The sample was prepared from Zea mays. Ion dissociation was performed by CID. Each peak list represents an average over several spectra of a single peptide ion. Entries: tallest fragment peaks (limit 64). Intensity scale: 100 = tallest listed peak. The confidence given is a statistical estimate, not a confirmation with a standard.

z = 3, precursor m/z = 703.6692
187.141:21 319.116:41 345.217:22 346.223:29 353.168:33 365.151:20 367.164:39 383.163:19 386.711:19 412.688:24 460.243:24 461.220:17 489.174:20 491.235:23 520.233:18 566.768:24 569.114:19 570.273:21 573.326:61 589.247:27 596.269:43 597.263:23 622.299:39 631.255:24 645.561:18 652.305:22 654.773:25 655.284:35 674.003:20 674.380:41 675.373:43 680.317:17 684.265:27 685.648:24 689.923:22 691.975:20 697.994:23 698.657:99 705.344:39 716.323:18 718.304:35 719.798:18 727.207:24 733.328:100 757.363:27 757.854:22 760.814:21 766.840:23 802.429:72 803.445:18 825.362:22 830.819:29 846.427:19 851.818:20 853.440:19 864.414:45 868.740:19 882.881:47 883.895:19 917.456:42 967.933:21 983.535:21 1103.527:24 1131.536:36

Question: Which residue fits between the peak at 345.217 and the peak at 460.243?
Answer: Gap 115.026: aspartate (D), residue mass 115.027.

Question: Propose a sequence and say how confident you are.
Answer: TGSHNVHLC(+57.02)WDQTLDAVR (confidence 0.99)

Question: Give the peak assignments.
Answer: 345.217 = y3, 460.243 = y4, 573.326 = y5, 674.380 = y6, 802.429 = y7, 917.456 = y8, 1103.527 = y9, 757.363 = y12^2, 383.163 = b4, 596.269 = b6, 733.328 = b7, 367.164 = b7^2, 846.427 = b8, 718.304 = b12^2, 825.362 = b14^2, 882.881 = b15^2, 967.933 = b17^2, 680.317 = y11-NH3^2, 365.151 = b4-H2O, 697.994 = parent-NH3^3, 597.263 = b6 M+1, 757.854 = y12^2 M+1, 803.445 = y7 M+1

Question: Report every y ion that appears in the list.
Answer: y3, y4, y5, y6, y7, y8, y9 and y12.

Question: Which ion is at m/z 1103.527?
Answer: That peak, m/z 1103.527, is y9: the last 9 residues (WDQTLDAVR), charge 1+.